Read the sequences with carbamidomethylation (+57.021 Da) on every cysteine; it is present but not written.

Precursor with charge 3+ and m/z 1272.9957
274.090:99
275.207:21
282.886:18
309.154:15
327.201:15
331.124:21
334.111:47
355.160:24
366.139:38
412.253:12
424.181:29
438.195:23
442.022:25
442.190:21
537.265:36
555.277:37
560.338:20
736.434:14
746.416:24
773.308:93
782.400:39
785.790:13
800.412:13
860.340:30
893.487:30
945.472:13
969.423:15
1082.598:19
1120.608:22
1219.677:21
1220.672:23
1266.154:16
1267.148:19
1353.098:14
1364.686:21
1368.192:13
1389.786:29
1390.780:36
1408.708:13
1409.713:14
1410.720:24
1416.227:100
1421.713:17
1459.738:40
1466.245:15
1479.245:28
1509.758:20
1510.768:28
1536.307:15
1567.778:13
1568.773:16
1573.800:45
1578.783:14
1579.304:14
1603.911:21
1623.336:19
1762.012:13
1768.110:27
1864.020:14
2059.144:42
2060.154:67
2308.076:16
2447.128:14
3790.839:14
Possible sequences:
1. EGSVSIVGAVSPPGGDFSDPVTSATLGIVQVFWGLDKK: 0.90
Mods: none
Calculated monoisotopic mass: 3815.9622 Da
Mass error: +0.8 ppm
Share of listed intensity explained: 41%
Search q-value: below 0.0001
Protein match: H(+)-transporting two-sector ATPase (ATP6V1A, A0A671TRX5)
Species: Sparus aurata
Observed mass: 3815.965 Da
Peaks accounted for: y2+ (275.207), y5+ (560.338), y6+ (746.416), y7+ (893.487), y9+ (1120.608), y10+ (1219.677), y12+ (1389.786), y14+ (1603.911), y19+ (2059.144), y27++ (1416.227), y28++ (1459.738), b9+ (800.412), b4-H2O+ (355.160), b5-H2O+ (442.190), b6-H2O+ (555.277), b9-H2O+ (782.400), internal PPGG (309.154), internal VQV (327.201), internal PPGGD (424.181), y10+ 13C (1220.672), y12+ 13C (1390.780), y19+ 13C (2060.154)

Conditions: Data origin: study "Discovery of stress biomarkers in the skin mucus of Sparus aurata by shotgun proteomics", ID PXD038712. Sample species: Sparus aurata. Sample details: material: skin mucus; treatment: hypoxia. Protease: trypsin. Note that the instrument was Q Exactive.